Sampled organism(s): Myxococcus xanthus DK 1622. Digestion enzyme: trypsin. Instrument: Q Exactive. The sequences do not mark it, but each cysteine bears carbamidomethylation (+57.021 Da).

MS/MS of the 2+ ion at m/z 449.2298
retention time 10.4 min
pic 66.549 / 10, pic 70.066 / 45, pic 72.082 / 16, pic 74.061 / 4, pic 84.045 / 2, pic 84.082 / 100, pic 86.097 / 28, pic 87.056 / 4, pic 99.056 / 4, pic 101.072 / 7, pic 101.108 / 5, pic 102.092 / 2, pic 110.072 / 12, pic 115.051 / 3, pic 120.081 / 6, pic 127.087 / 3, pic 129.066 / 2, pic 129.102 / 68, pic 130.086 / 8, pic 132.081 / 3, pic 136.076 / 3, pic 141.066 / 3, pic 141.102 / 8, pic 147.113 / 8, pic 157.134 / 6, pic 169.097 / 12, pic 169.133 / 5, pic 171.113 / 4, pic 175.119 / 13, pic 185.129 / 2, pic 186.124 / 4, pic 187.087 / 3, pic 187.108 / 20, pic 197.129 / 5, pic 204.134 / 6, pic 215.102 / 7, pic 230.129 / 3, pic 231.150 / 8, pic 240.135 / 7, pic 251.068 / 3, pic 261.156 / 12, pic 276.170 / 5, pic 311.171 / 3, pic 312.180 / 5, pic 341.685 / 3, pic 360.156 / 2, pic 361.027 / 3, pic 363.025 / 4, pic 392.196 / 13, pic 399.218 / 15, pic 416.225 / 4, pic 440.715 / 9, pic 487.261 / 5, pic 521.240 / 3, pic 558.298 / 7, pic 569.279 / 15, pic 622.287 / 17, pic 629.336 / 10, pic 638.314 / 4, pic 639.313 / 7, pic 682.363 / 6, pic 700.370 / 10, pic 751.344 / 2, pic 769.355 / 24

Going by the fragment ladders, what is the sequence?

At charge 2+, a precursor m/z of 449.2298 gives a neutral mass of 896.445 Da.

With water plus a proton (19.018) as the starting point, the y ladder from the C-terminus reads:
y1 147.113: +128.095 = K
y2 204.134: +57.021 = G
y3 261.156: +57.022 = G
y4 392.196: +131.040 = M
y5 521.240: +129.044 = E
y6 622.287: +101.047 = T
y7 769.355: +147.068 = F
Remaining mass between the last y ion and MH+: 128.10 = K

Reading from the N-terminal end, the b series starts at a proton (1.007):
b2 276.170: +275.163 = a gap that could be F + K
b ion 751.344: +475.174 = residues not identified by this step
Between the last b ion and the whole peptide (MH+ - H2O): 128.10 = K

Match = KFTEMGGK, mass (calc.) = 896.443 Da.

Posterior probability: 0.99
Peak labels:
ion	m/z
y1	147.11
y2	204.13
y3	261.16
y4	392.20
y5	521.24
y6	622.29
y7	769.36
b2	276.17
b7	751.34
y1-H2O	129.10
y1-NH3	130.09
y2-H2O	186.12
y2-NH3	187.11
a1	101.11
prec-NH3^2	440.72
imm(T)	74.06
imm(E-H2O)	84.05
imm(K-NH3)	84.08
imm(F)	120.08